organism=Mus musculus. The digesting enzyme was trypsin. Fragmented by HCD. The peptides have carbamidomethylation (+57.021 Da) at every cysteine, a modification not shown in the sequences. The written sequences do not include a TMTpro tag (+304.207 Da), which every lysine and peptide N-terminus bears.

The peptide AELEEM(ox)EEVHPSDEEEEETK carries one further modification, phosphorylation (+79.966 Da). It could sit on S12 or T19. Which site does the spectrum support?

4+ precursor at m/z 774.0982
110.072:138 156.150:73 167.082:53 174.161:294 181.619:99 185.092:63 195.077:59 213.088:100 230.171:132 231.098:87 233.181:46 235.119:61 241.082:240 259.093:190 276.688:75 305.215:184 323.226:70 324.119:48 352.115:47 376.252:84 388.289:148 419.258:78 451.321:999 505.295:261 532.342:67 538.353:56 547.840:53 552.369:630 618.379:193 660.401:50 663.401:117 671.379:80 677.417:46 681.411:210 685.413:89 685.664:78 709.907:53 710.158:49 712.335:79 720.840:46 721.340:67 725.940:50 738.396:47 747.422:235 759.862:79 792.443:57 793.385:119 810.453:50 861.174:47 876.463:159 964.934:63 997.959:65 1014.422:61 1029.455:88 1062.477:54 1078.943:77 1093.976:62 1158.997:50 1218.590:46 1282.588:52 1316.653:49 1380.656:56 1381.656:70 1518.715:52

S12 accounts for y2(2+) at 276.688, y2 at 552.369 and y3 at 681.411, which T19 cannot do. The modification sits at S12, so the peptide is AELEEM(ox)EEVHPS(ph)DEEEEETK.

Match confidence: very strong
Peak assignments: {"y1": 451.321, "y2": 552.369, "y2(2+)": 276.688, "y3": 681.411, "y4": 810.453, "b1": 376.252, "b2": 505.295, "b3": 618.379, "b4": 747.422, "b5": 876.463, "b9": 1380.656, "y3-H2O": 663.401, "y4-H2O": 792.443, "b9-CH4SO": 1316.653, "ET-H2O internal": 213.088, "ET internal": 231.098, "HP internal": 235.119, "EE-H2O internal": 241.082, "EE internal": 259.093, "immonium H": 110.072, "tag ion": 305.215, "b9 iso1": 1381.656}